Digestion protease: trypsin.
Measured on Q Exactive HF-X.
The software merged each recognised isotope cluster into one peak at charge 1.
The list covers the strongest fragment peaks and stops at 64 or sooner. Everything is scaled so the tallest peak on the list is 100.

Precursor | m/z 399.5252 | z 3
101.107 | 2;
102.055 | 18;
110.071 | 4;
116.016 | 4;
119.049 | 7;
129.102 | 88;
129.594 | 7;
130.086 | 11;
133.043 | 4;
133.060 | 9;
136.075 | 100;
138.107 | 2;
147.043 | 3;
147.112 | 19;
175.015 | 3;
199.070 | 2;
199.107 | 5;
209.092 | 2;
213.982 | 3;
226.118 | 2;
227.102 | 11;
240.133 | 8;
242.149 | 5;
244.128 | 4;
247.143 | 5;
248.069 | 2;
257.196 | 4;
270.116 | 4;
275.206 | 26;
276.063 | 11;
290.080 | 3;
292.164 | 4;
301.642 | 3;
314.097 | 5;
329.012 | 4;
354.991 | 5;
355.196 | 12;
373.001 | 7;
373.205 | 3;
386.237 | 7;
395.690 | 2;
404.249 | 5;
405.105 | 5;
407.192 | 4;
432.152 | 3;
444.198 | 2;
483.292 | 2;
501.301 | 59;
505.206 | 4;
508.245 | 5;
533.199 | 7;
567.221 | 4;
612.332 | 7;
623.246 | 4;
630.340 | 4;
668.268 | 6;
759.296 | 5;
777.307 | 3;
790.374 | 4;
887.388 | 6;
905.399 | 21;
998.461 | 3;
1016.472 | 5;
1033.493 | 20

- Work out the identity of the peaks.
  136.075 immonium Y | 129.102 y1-H2O | 501.301 y4 | 275.206 y2 | 905.399 y7 | 1033.493 y8 | 147.112 y1 | 102.055 immonium E | 355.196 int. PEK | 130.086 y1-NH3 | 276.063 int. DC[Carbamidomethyl] | 227.102 int. EP | 533.199 int. KDC[Carbamidomethyl]E | 386.237 y3-H2O | 612.332 y5-H2O | 129.594 y2-NH3++ | 887.388 y7-H2O | 1016.472 y8-NH3 | 199.107 int. EP-CO | 508.245 y8-H2O++ | 404.249 y3 | 242.149 y4-H2O++ | 405.105 int. DC[Carbamidomethyl]E | 133.043 immonium C(cam) | 567.221 b4 | 257.196 y2-H2O | 292.164 b2 | 790.374 y6 | 407.192 b3 | 244.128 int. KD | 630.340 y5 | 290.080 int. C[Carbamidomethyl]E | 395.690 y6++ | 101.107 immonium K | 138.107 y2++ | 248.069 int. DC[Carbamidomethyl]-CO | 483.292 y4-H2O | 444.198 y7-H2O++ | 209.092 int. EP-H2O

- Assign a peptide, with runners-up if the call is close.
  YKDC[Carbamidomethyl]EPEKK - 0.99